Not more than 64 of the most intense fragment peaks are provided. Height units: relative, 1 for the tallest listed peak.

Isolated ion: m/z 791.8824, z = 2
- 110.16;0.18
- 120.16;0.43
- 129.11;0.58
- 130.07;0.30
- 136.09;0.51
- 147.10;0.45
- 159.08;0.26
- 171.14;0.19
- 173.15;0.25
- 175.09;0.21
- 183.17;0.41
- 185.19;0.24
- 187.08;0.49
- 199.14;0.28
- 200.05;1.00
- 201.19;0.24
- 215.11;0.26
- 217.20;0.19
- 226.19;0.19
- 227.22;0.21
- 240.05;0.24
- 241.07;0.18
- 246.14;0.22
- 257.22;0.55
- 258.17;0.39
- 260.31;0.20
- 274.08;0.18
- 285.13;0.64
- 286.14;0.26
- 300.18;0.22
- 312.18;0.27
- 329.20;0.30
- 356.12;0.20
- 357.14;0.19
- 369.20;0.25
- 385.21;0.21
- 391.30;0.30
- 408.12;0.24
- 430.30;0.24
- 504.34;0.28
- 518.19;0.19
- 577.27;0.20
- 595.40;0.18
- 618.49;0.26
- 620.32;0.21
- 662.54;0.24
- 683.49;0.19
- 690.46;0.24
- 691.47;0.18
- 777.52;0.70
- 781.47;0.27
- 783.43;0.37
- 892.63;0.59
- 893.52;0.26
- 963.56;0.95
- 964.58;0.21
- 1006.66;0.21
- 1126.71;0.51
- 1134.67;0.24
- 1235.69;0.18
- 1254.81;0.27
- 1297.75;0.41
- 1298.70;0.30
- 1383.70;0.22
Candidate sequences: {"AQEQYWSGELMIK": "99%"}
Formula: C71H107N17O22S
Calculated monoisotopic mass: 1581.7497 Da
Explained intensity: 40%
Cleavages seen: 10 of 12
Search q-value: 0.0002
Source protein: 5-methyltetrahydropteroyltriglutamate--homocysteine methyltransferase (metE, P57142)
Residues: 22-34
Neutral mass: 1581.750 Da
Order not shown by the fragments: A1-Q2, G8-E9
Matched peaks: 200.05: b2, 963.56: y8, 777.52: y7, 129.11: y1-H2O, 136.09: imm Y, 1126.71: y9, 147.10: y1, 183.17: b2-NH3, 329.20: b3, 391.30: y3, 504.34: y4, 1254.81: y10, 312.18: b3-NH3, 159.08: imm W, 690.46: y6, 1383.70: y11, 620.32: b5, 964.58: y8 M+1, 260.31: y2, 683.49: y11-H2O²⁺

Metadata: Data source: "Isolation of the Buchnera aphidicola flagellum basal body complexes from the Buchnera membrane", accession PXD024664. The sample originates from Buchnera aphidicola str. APS (Acyrthosiphon pisum). Sample details: strain: APS (symbiont of Acyrthosiphon pisum); material: Buchnera cells isolated from pea aphids; host: Acyrthosiphon pisum line LSR1, 4th instar. The digestion used trypsin. The mass spectrometer was Orbitrap Fusion. Fragment masses are of low resolution, good to about 0.5 m/z.